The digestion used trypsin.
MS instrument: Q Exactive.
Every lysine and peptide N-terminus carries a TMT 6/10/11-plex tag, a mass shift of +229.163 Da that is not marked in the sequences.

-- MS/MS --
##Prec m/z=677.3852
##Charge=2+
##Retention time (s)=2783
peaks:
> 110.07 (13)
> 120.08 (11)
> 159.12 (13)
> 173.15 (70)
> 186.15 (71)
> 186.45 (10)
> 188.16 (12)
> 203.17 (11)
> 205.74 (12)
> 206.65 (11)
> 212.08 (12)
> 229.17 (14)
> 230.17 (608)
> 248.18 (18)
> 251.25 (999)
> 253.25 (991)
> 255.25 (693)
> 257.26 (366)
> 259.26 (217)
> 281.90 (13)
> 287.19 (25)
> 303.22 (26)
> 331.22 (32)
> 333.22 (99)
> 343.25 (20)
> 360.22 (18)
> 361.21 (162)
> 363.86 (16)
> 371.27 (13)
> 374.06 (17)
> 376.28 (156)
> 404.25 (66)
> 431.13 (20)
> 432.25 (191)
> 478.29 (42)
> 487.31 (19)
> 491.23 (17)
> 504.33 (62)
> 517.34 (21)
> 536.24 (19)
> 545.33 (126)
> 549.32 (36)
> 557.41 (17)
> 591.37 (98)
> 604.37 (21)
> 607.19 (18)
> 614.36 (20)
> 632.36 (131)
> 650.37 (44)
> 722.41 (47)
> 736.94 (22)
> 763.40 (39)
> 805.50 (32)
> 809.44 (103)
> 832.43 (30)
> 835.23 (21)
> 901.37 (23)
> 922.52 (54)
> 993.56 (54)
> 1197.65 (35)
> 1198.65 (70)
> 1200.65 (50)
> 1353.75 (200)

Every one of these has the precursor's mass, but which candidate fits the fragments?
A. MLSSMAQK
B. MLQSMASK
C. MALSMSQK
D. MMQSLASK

Select C (MALSMSQK). The counts of b and y ions that match are 4 for A, 3 for B, 12 for C and 3 for D.

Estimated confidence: firm, 99%
Explained peaks:
* 376.28 = y1
* 504.33 = y2
* 591.37 = y3
* 722.41 = y4
* 809.44 = y5
* 922.52 = y6
* 993.56 = y7
* 361.21 = b1
* 432.25 = b2
* 545.33 = b3
* 632.36 = b4
* 763.40 = b5
* 487.31 = y2-NH3
* 614.36 = b4-H2O
* 832.43 = b6-H2O
* 333.22 = a1
* 404.25 = a2
* 517.34 = a3
* 604.37 = a4
* 230.17 = cleaved tag